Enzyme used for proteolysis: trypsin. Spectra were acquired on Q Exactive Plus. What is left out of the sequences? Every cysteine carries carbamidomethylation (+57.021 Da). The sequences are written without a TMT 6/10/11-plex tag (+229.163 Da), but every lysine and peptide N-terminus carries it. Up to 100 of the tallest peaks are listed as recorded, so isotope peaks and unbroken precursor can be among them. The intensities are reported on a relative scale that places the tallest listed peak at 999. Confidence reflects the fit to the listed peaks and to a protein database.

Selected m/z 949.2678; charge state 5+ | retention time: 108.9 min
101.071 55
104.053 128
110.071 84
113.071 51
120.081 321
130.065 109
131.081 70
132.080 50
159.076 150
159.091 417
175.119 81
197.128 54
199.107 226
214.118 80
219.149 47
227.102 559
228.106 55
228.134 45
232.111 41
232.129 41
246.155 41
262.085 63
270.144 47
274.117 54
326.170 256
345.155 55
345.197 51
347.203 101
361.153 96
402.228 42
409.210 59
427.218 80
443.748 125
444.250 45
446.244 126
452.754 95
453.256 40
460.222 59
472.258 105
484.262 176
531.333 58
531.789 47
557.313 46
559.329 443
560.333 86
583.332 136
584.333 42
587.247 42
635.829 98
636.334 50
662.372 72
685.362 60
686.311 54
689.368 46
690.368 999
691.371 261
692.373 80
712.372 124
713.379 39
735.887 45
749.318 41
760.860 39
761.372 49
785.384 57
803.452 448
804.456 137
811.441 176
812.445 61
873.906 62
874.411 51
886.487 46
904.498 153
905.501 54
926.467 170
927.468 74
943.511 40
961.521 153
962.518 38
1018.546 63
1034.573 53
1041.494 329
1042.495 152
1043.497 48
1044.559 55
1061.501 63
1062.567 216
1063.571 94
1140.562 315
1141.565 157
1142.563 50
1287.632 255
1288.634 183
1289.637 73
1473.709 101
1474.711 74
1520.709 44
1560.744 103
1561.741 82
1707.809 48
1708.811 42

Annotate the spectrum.
175.119 -> y1 +R; 246.155 -> y2 +A; 347.203 -> y3 +T; 484.262 -> y4 +H; 583.332 -> y5 +V; 712.372 -> y6 +E; 811.441 -> y7 +V; 926.467 -> y8 +D; 1041.494 -> y9 +D; 1140.562 -> y10 +V; 1287.632 -> y11 +F; 1473.709 -> y12 +W; 1560.744 -> y13 +S; 1707.809 -> y14 +F; 345.197 -> b1 +D; 446.244 -> b2 +T; 559.329 -> b3 +L; 690.368 -> b4 +M; 803.452 -> b5 +I; 904.498 -> b6 +T; 961.521 -> b7 +G; 1062.567 -> b8 +T; 886.487 -> b6-H2O; 943.511 -> b7-H2O; 1044.559 -> b8-H2O; 531.333 -> a3; 662.372 -> a4; 1034.573 -> a8; 131.081 -> TG-CO internal; 159.076 -> TG internal; 199.107 -> TP internal; 214.118 -> VN internal; 227.102 -> PE internal; 228.134 -> VQ internal; 262.085 -> TC internal; 274.117 -> SW internal; 326.170 -> PEV internal; 361.153 -> VTC internal; 427.218 -> TPEV internal; 460.222 -> VTCV internal; 587.247 -> PEVTC internal; 101.071 -> Imm-Q; 104.053 -> Imm-M; 110.071 -> Imm-H; 120.081 -> Imm-F; 159.091 -> Imm-W; 228.106 -> PE internal 13C; 560.333 -> b3 13C; 584.333 -> y5 13C; 691.371 -> b4 13C; 692.373 -> b4 13C2; 713.379 -> y6 13C; 804.456 -> b5 13C; 812.445 -> y7 13C; 905.501 -> b6 13C; 927.468 -> y8 13C; 962.518 -> b7 13C; 1042.495 -> y9 13C; 1043.497 -> y9 13C2; 1063.571 -> b8 13C; 1141.565 -> y10 13C; 1142.563 -> y10 13C2; 1288.634 -> y11 13C; 1289.637 -> y11 13C2; 1474.711 -> y12 13C; 1561.741 -> y13 13C; 1708.811 -> y14 13C

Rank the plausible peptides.
DTLMITGTPEVTCVVVNVGHDNPEVQFSWFVDDVEVHTAR
Reliability: very high, 99%
Close rivals: none in contention

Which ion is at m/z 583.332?
Identity of m/z 583.332: y5 - the last 5 residues (VHTAR), charge 1+.

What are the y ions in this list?
y1, y2, y3, y4, y5, y6, y7, y8, y9, y10, y11, y12, y13 and y14.

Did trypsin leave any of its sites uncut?
None present.

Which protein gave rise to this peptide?
Ig-like domain-containing protein (A0AAA9T0J6), residues 94 to 133; number of other genes with the same peptide: 1.